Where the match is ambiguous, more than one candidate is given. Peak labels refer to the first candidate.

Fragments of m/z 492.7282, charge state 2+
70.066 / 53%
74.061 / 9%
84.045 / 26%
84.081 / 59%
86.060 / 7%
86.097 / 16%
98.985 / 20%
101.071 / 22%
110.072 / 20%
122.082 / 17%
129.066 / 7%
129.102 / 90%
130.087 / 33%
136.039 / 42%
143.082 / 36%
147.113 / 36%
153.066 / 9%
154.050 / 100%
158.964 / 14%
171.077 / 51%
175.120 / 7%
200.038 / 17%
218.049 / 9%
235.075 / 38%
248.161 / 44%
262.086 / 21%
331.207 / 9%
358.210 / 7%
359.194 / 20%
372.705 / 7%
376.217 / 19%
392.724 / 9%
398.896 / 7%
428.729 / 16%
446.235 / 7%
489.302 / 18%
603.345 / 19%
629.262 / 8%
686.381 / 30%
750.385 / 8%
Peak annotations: 147.113 -> y1 +K; 248.161 -> y2 +T; 376.217 -> y3 +Q; 489.302 -> y4 +L; 603.345 -> y5 +N; 750.385 -> y6 +M[+15.9949]; 235.075 -> b2 +SM[+15.9949]; 129.102 -> y1-H2O; 130.087 -> y1-NH3; 358.210 -> y3-H2O; 359.194 -> y3-NH3; 686.381 -> y6-CH4SO; 171.077 -> b2-CH4SO; 74.061 -> imm T; 84.045 -> imm Q-NH3; 84.081 -> imm K-NH3; 86.097 -> imm L/I; 101.071 -> imm Q
Top candidate: SM[+15.9949]M[+15.9949]NLQTK, 0.99
Mods: oxidation on M2 and oxidation on M3; Molecular formula: C38H69N11O15S2; Theoretical neutral mass: 983.4416 Da; Share of listed intensity explained: 55%; Bond coverage: 6 of 7; Taxon: Homo sapiens; Order not shown by the fragments: S1-M2

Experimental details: Taxon: Homo sapiens. Nuclear extracts immunopurified with anti-BRD4 or IgG resin; on-bead Lys-C/glycine protease digest, reduction, alkylation, trypsin digestion; nanoLC (UltiMate 3000 RSLC) Q Exactive, data-dependent top-12 HCD. Recorded for this sample: strain: MV4-11; material: nuclear extract of leukemia cells; treatment: IgG control pull-down; extract: BRD4 immunopurification, on-bead digest. Digestion enzyme: trypsin. The instrument was Q Exactive, and the fragmentation method was HCD.